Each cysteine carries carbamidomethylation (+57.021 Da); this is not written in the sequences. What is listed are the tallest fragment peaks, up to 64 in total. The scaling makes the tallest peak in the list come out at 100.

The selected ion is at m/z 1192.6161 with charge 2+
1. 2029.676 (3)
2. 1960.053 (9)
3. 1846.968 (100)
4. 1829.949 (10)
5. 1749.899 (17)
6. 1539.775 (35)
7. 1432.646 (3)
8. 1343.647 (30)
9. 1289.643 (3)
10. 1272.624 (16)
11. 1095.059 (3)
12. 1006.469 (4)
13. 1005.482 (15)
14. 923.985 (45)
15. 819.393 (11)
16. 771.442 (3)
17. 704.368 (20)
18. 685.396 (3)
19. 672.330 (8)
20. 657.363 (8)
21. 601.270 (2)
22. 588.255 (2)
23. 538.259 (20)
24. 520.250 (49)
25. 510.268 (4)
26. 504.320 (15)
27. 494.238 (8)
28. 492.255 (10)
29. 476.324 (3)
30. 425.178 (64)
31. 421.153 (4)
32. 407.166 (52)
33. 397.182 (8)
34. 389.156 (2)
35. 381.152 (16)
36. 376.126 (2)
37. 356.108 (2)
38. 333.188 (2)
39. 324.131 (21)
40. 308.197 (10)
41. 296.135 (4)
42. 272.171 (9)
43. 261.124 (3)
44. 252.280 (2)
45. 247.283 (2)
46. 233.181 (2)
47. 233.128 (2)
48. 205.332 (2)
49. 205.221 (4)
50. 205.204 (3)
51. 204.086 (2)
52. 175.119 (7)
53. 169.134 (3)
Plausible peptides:
#1 [+42.0106]-SGHTLPPLPVPGTNSTEQASVPR (90%)
Elemental formula: C103H166N30O35; Calculated monoisotopic mass: 2383.2132 Da; Bonds covered: 9 of 22; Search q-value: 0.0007; Source protein: Epiplakin (EPPK1, P58107); Residues: 2-24; Residues the ladder does not order: S1-H3, P7-L8, P9-V10, P11-E17, Q18-V21
Fragment annotation: 175.119 y1, 272.171 y2, 296.135 a3, 308.197 int. LPP, 324.131 b3, 397.182 a4, 407.166 b4-H2O, 425.178 b4, 504.320 int. PPLPV, 510.268 a5, 520.250 b5-H2O, 538.259 b5, 657.363 y6, 672.330 y13^2+, 923.985 y18^2+, 1343.647 y13, 1539.775 y15, 1749.899 y17, 1829.949 y18-NH3, 1846.968 y18, 1960.053 y19

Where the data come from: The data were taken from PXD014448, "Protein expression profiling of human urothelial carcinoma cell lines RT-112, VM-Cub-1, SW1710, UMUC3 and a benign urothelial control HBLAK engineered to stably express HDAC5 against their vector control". Sampled organism(s): Homo sapiens. Cells lysed in urea/thiourea/CHAPS buffer, proteins stacked in acrylamide gel, in-gel trypsin digestion; label-free LC-MS on Ultimate 3000 RSLC with 2 h gradient and Q Exactive Plus, data-dependent top10; MaxQuant LFQ. Sample details: strain: RT-112; material: cultured cells; genotype: HDAC5 overexpression (lentiviral); health: urothelial carcinoma; medium: DMEM GlutaMAX with 10% fetal calf serum. The proteins were cleaved with trypsin. MS2 fragmentation method: HCD.